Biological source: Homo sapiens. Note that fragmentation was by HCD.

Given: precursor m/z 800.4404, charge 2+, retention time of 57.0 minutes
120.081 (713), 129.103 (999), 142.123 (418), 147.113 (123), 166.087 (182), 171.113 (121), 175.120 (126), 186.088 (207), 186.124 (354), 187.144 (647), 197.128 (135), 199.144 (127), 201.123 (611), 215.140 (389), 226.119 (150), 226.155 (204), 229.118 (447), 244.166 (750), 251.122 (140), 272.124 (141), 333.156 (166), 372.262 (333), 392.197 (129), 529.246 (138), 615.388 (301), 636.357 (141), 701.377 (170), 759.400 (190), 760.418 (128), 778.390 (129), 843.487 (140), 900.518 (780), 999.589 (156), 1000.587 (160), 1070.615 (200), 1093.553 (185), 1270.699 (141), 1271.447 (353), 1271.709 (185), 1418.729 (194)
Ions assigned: {"129.103": "y1-H2O", "147.113": "y1", "199.144": "b2", "226.155": "y2-H2O", "244.166": "y2", "272.124": "internal AEA", "372.262": "y3", "615.388": "y5", "701.377": "y13 2+", "843.487": "y7", "900.518": "y8", "999.589": "y9", "1000.587": "y9 isotope", "1070.615": "y10", "1270.699": "y12", "1271.709": "y12 isotope"}
Call: VVMAEAVGIDKDKPK
Assignment confidence: secure
Mods: none
Cleavages seen: 10 of 14
From protein: Fibroblast growth factor receptor 2 (FGFR2, P21802)
Residues: 495-509
Protein's organism: Homo sapiens
Measured neutral mass: 1598.866 Da